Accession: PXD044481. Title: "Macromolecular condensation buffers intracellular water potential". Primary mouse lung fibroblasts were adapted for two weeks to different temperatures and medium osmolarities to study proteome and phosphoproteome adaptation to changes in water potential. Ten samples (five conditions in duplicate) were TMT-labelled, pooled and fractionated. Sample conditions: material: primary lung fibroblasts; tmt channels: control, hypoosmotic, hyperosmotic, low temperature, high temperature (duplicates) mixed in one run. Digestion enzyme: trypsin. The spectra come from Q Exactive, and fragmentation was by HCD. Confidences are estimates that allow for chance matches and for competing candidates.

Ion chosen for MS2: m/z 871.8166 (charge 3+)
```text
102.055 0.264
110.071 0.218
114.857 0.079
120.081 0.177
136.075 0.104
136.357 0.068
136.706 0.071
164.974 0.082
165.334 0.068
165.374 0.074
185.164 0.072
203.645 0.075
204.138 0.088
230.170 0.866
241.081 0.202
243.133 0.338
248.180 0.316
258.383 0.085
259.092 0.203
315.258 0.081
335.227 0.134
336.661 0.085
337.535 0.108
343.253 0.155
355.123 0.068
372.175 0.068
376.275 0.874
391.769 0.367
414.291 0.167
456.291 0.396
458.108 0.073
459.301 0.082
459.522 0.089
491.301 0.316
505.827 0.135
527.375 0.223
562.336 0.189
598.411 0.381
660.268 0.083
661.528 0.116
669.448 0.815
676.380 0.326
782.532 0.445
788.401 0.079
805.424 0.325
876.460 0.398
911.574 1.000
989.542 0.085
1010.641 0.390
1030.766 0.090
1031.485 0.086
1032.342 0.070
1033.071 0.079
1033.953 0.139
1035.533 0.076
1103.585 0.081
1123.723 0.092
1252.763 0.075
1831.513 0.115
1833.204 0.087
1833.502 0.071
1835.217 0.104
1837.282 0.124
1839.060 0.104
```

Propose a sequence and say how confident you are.
(+229.16)-IAIAALEVLEEENLAENADK(+229.16)
Reliability: 0.99
Alternative assignments: -

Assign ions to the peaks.
b7+ 911.57, y1+ 376.28, cleaved tag 230.17, b5+ 669.45, b6+ 782.53, y6+ 876.46, b8+ 1010.64, b4+ 598.41, int LE 243.13, y4+ 676.38, y5+ 805.42, y2+ 491.30, Imm-E 102.06, b3+ 527.38, int EE 259.09, int EE-H2O 241.08, y3+ 562.34, b2+ 414.29, b1+ 343.25, b9+ 1123.72, y7+ 989.54, a1+ 315.26, y8+ 1103.59, y5-NH3+ 788.40, b10+ 1252.76, int LEE 372.18

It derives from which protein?
Ornithine aminotransferase, mitochondrial (Oat, P29758), residues 332 to 351.